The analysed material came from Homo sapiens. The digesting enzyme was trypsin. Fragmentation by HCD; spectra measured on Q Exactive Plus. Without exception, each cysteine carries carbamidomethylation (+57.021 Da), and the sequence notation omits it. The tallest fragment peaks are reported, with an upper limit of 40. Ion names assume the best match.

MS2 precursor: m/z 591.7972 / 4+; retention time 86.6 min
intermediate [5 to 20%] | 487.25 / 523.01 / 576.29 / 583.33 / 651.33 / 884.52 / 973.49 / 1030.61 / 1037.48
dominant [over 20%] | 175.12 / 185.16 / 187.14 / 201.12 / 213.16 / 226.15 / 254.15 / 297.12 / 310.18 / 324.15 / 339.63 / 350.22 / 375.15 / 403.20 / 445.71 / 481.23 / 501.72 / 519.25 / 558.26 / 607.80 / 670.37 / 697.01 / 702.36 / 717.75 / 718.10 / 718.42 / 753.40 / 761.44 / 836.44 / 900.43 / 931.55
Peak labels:
mz,ion
185.16,a2
213.16,b2
254.15,int PGV
310.18,y2
350.22,b3
445.71,b7^2+
481.23,b8^2+
487.25,y8-CH4SO^2+
519.25,y8^2+
558.26,b10^2+
607.80,b11^2+
651.33,int PGVIHM[Oxidation]
670.37,y12-CH4SO^2+
702.36,y12^2+
753.40,y6
836.44,y7-CH4SO
900.43,y7
973.49,y8-CH4SO
1037.48,y8
Rank 1: LVHWCHGAPGVIHM[Oxidation]LMQAYK - favoured, 80%; else LVHWCHGAPGVIHMLM[Oxidation]QAYK - outside chance, 15%
Protein's organism: Homo sapiens